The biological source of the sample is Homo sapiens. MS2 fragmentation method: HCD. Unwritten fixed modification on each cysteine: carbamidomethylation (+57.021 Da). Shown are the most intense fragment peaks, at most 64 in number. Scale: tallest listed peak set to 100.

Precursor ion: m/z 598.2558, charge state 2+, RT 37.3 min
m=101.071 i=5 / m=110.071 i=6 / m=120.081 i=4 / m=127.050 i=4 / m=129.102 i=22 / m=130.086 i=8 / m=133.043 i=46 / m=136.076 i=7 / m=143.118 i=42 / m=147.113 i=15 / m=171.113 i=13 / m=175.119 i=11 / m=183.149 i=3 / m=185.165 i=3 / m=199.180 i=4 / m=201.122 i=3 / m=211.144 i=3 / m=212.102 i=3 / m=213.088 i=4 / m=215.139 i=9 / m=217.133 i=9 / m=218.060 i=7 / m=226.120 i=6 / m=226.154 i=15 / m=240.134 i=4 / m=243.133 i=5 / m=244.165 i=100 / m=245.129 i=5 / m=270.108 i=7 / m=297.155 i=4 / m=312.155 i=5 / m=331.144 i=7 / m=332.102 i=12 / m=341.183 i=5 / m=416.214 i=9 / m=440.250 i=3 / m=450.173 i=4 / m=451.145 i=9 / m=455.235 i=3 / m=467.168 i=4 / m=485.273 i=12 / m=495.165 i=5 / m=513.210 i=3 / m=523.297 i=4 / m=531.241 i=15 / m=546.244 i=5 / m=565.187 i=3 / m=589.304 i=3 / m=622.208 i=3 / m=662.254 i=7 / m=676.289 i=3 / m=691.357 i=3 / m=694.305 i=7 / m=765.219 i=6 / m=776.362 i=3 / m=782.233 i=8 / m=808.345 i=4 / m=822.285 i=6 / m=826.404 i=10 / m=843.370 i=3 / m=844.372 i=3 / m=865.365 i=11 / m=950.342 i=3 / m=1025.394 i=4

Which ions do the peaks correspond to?
mz,ion
129.102,y1-H2O
130.086,y1-NH3
133.043,imm C(cam)
136.076,imm Y
143.118,a2
147.113,y1
171.113,b2
213.088,internal DP
218.060,internal CG
226.154,y2-H2O
244.165,y2
270.108,internal GDP
331.144,b3
332.102,internal CGN
341.183,y3-H2O
416.214,y4
451.145,internal YN[Deamidated]GD
495.165,internal CGNY
531.241,y5
676.289,y6-H2O
694.305,y6
808.345,y7
865.365,y8
1025.394,y9

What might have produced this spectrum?
GLCGNYN[Deamidated]GDPK
How sure: near certain
Other candidates: n/a

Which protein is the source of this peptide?
IgGFc-binding protein (FCGBP, Q9Y6R7), residues 1388 to 1398.